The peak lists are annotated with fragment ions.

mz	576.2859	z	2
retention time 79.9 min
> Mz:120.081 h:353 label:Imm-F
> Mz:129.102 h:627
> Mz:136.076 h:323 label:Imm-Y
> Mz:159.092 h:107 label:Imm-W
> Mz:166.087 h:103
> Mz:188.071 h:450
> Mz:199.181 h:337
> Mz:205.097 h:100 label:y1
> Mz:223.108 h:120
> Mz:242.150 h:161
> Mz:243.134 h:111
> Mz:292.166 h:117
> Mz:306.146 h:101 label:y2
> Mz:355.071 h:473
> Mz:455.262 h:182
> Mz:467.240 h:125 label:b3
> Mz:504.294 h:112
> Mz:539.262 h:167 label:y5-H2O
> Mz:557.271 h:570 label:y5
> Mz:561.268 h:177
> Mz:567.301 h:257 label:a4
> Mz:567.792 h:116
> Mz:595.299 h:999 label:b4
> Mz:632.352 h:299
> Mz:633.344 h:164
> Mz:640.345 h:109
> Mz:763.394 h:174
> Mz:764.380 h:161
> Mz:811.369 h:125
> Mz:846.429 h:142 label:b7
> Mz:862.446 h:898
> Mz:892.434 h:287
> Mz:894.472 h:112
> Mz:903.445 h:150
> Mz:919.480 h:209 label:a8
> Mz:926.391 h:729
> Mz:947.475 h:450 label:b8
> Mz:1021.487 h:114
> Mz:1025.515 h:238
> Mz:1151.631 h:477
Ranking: {"RYFQPPGTW": "high"}
Modified residues: none; Formula: C56H74N14O13; Theoretical neutral mass: 1150.5560 Da; Error: +1.1 ppm; Share of listed intensity explained: 35%; Cleavages seen: 4 of 8; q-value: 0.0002; Protein: 60S ribosomal export protein NMD3 (NMD3, Q96D46); Position in protein: 60-68; Taxon: Homo sapiens; Neutral mass: 1150.557 Da; Stretches of unproven order: R1-F3, P5-G7

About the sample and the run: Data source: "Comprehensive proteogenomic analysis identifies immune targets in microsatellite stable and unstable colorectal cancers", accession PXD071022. Sample: Homo sapiens. Conditions of this sample: material: primary tumor tissue (large intestine); clinical group: colorectal adenocarcinoma; extract: HLA class I peptides (W6/32 immunoprecipitation). Prep note: protease digestion skipped. Acquired on Orbitrap Ascend.